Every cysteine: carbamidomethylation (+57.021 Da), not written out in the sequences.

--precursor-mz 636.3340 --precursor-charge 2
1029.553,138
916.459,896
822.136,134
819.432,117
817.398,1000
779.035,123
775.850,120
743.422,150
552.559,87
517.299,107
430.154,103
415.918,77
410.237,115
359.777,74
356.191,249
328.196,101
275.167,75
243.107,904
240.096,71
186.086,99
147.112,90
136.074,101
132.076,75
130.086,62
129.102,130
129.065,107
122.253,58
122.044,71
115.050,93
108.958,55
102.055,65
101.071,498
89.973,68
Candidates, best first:
1) GGQLVNADEIQK	confident
Mods: none
Error: +1.3 ppm
Matched intensity: 74%
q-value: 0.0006
Assigned peaks:
1029.553,138 [y9]
916.459,896 [y8]
822.136,134 [unassigned]
819.432,117 [unassigned]
817.398,1000 [y7]
779.035,123 [unassigned]
775.850,120 [unassigned]
743.422,150 [unassigned]
552.559,87 [unassigned]
517.299,107 [y4]
430.154,103 [internal NADE]
415.918,77 [unassigned]
410.237,115 [unassigned]
359.777,74 [unassigned]
356.191,249 [b4]
328.196,101 [a4]
275.167,75 [y2]
243.107,904 [b3]
240.096,71 [unassigned]
186.086,99 [internal GQ]
147.112,90 [y1]
136.074,101 [unassigned]
132.076,75 [unassigned]
130.086,62 [y1-NH3]
129.102,130 [y1-H2O]
129.065,107 [unassigned]
122.253,58 [unassigned]
122.044,71 [unassigned]
115.050,93 [b2]
108.958,55 [unassigned]
102.055,65 [Imm-E]
101.071,498 [Imm-Q]
89.973,68 [unassigned]

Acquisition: The sample was taken from Paramecium tetraurelia. Digestion was done with trypsin. Analysis was carried out on timsTOF Pro 2.